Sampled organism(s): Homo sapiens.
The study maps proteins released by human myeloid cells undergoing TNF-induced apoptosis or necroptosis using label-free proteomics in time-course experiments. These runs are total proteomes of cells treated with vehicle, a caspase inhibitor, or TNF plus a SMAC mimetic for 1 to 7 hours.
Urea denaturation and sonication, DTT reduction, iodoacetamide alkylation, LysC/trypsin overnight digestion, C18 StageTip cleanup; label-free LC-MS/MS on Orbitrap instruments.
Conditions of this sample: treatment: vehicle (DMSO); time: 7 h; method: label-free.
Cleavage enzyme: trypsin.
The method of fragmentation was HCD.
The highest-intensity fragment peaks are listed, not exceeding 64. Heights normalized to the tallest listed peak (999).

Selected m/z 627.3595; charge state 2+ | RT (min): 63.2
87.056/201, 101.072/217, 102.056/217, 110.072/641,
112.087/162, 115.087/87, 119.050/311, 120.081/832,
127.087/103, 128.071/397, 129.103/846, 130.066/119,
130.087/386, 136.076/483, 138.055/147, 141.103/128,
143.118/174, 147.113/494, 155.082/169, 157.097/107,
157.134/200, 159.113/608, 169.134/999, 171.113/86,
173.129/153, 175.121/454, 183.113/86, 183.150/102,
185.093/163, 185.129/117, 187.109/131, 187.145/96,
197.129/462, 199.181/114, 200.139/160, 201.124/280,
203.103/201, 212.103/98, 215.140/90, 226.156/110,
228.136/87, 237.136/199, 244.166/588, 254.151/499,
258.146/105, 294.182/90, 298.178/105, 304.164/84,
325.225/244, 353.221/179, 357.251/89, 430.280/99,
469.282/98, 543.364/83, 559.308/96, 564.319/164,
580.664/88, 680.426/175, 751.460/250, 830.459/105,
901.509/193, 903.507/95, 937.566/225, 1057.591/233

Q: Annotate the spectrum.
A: 147.113 y1 | 244.166 y2 | 357.251 y3 | 559.308 y5 | 830.459 y8 | 901.509 y9 | 1057.591 y11 | 197.129 b2 | 254.151 b3 | 353.221 b4 | 129.103 y1-18 | 130.087 y1-17 | 564.319 b7-18 | 169.134 a2 | 226.156 a3 | 325.225 a4 | 228.136 int. GVA

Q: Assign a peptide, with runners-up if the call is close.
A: PVGVAASLSDIPK, 0.99

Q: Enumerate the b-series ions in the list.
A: b2, b3 and b4.

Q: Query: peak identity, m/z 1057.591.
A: m/z 1057.591 is identified as y11, representing the last 11 residues (GVAASLSDIPK), charge 1+.